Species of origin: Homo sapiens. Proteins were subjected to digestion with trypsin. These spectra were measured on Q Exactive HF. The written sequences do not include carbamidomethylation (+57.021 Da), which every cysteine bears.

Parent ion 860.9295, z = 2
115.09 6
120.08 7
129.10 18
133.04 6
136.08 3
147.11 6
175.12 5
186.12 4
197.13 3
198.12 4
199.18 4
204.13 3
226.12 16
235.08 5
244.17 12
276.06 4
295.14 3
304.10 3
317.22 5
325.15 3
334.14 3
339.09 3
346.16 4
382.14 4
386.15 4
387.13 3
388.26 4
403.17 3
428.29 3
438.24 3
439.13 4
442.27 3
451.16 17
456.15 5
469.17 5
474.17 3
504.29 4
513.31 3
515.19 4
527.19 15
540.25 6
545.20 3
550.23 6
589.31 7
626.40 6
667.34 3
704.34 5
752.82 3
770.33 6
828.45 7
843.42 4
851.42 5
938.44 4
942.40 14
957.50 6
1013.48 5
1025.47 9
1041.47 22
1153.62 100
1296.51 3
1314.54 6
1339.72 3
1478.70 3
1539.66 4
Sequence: FSM(ox)SVPVESDIAPVAR
ID confidence: firm, 99%
Modifications: oxidation on M3 | Monoisotopic mass: 1719.8502 Da | Intensity explained: 38% | Bond coverage: 9 of 15 | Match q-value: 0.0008 | From protein: Alpha-2-macroglobulin (A2M, Q7SIH1) | Taxon: Bos taurus | Stretches of unproven order: F1-M3, P6-V7, S9-D10, P13-A15
Explained peaks: 120.08 imm. F, 175.12 y1, 334.14 internal M(ox)SV, 382.14 b3, 442.27 y4, 451.16 b4-H2O, 469.17 b4, 513.31 y5, 550.23 b5-H2O, 626.40 y6, 828.45 y8, 957.50 y9, 1153.62 y11, 1339.72 y13